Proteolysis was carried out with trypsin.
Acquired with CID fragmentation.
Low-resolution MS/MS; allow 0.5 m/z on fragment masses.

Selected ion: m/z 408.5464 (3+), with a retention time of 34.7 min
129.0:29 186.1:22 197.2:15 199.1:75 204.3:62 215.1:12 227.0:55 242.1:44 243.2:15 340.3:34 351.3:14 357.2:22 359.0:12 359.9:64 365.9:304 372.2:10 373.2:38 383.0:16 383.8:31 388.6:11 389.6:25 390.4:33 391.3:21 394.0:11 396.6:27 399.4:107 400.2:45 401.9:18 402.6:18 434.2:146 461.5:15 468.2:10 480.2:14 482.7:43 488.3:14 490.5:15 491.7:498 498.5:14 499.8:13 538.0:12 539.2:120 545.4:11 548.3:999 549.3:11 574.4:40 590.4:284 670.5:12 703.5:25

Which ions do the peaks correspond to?
340.3 is y6^2 | 434.2 is y8^2 | 491.7 is y9^2 | 548.3 is y10^2 | 365.9 is y10^3 | 129.0 is b2 | 242.1 is b3 | 357.2 is b4 | 539.2 is y10-18^2

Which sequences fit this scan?
GALDTSGVDGR(+10)R(+10) (firm, 99%)

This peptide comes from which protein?
Small ribosomal subunit protein uS12 (rpsL, A6QEJ7), residues 113 to 124.

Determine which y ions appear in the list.
y6, y8, y9 and y10.

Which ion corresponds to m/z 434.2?
m/z 434.2 represents y8^2, namely the last 8 residues (TSGVDGRR), charge 2+.